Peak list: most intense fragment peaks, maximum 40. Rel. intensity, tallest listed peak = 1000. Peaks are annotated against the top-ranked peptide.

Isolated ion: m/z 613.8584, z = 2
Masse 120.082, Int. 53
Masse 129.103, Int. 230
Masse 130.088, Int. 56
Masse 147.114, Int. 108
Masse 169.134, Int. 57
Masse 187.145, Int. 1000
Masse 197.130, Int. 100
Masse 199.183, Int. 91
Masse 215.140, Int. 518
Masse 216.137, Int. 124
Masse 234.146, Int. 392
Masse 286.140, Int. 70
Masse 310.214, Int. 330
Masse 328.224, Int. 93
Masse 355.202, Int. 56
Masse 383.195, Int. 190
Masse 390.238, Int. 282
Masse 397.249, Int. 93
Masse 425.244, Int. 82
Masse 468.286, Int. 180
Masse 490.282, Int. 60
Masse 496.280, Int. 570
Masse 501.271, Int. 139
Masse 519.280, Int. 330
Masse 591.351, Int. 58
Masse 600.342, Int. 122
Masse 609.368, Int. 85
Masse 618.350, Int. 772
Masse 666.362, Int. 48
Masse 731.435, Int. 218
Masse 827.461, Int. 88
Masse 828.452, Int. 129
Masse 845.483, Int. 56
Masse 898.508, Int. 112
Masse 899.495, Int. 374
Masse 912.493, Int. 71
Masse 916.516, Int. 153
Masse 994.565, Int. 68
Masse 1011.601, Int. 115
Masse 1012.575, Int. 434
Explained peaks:
y1-H2O 129.103
y1-NH3 130.088
y1 147.114
a2 187.145
b2-H2O 197.130
b2 215.140
y2-H2O 216.137
y2 234.146
internal VEG 286.140
b3-H2O 310.214
b3 328.224
y4 390.238
a5 468.286
b5 496.280
y5-H2O 501.271
y5 519.280
b6-H2O 591.351
y6-H2O 600.342
b6 609.368
y6 618.350
y7 731.435
y8 828.452
y9 899.495
y10-H2O 994.565
y10 1012.575
Call: TLLAN[-17.0265]LVEGVSK 0.70

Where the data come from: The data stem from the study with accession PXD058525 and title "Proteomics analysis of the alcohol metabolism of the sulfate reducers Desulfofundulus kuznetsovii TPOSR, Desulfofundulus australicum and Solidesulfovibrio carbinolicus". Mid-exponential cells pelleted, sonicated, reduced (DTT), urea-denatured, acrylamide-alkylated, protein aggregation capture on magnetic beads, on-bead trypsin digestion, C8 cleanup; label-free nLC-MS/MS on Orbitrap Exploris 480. Sample conditions: material: cells; genotype: wild type; treatment: electron donor: ethanol; dose: 20 mM; medium: sulfate basal medium with cobalt and vitamin B12; time: mid-exponential phase. The peptides come from proteins digested with trypsin. The mass spectrometer used was Orbitrap Exploris 480, with HCD as the fragmentation method.